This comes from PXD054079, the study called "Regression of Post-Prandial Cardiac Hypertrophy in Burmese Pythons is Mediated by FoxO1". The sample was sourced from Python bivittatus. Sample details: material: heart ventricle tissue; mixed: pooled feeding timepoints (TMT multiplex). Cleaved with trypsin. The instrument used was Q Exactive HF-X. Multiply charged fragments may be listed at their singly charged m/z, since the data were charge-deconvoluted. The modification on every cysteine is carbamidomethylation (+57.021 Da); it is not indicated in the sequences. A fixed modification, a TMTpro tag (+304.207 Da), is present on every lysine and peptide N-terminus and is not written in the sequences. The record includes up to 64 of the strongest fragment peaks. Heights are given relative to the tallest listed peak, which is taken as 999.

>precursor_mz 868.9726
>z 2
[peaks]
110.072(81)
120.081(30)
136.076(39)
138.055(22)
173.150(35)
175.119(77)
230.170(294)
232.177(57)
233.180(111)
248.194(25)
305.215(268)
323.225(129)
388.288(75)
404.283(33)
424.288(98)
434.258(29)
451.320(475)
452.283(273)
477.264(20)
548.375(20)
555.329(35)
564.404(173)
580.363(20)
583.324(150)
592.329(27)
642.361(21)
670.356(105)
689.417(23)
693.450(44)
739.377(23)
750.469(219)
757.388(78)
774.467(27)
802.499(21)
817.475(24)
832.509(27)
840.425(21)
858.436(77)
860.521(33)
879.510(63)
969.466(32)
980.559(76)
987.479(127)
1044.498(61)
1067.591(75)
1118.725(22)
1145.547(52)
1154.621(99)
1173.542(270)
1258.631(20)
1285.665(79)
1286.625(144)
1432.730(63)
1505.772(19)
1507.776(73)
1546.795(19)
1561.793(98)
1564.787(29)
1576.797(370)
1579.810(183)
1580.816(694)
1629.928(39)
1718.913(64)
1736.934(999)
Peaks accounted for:
* 451.320 = y1
* 564.404 = y2
* 693.450 = y3
* 750.469 = y4
* 879.510 = y5
* 980.559 = y6
* 1067.591 = y7
* 1154.621 = y8
* 1285.665 = y9
* 452.283 = b1
* 583.324 = b2
* 670.356 = b3
* 757.388 = b4
* 858.436 = b5
* 987.479 = b6
* 1044.498 = b7
* 1173.542 = b8
* 1286.625 = b9
* 739.377 = b4-H2O
* 840.425 = b5-H2O
* 969.466 = b6-H2O
* 424.288 = a1
* 555.329 = a2
* 642.361 = a3
* 1145.547 = a8
* 1258.631 = a9
* 1736.934 = prec
* 120.081 = imm. F
* 305.215 = tag ion
First choice: FMSSTEGEIK
Certainty: very high
Mods: only the fixed ones; Monoisotopic mass: 1735.9312 Da; Share of listed intensity explained: 59%; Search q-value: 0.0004; Precursor neutral mass: 1735.931 Da